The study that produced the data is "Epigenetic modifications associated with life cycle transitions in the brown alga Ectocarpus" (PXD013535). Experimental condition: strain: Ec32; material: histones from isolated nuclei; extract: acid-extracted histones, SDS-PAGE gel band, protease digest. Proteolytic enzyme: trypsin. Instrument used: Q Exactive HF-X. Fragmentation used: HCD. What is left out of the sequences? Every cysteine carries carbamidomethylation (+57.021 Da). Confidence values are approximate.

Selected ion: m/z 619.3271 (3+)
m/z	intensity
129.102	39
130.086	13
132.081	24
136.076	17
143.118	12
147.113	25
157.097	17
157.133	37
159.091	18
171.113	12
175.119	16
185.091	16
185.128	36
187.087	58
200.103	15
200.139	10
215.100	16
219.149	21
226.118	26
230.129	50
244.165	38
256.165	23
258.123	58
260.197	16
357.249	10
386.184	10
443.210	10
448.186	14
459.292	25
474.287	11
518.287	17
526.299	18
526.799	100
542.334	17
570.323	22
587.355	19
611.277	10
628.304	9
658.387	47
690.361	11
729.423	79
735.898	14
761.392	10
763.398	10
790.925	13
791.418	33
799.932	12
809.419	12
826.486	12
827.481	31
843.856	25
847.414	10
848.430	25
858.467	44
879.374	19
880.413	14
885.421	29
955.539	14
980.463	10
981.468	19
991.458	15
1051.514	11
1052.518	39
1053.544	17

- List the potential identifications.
  AWQGKAENLEAAQAQLK
Estimated confidence: secure
Close rivals: none

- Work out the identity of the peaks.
  147.11 is y(1) | 260.20 is y(2) | 459.29 is y(4) | 587.36 is y(5) | 658.39 is y(6) | 729.42 is y(7) | 858.47 is y(8) | 735.90 is y(14)²⁺ | 799.93 is y(15)²⁺ | 258.12 is b(2) | 386.18 is b(3) | 885.42 is b(8) | 129.10 is y(1)-H2O | 130.09 is y(1)-NH3 | 570.32 is y(5)-NH3 | 790.93 is y(15)-H2O²⁺ | 791.42 is y(15)-NH3²⁺ | 230.13 is a(2) | 159.09 is immonium W

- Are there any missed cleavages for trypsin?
  n = 1; after K5.

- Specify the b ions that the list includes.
  b2, b3 and b8.

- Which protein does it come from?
  Fructose-bisphosphate aldolase (FBA1, D7FNZ9), residues 348 to 364.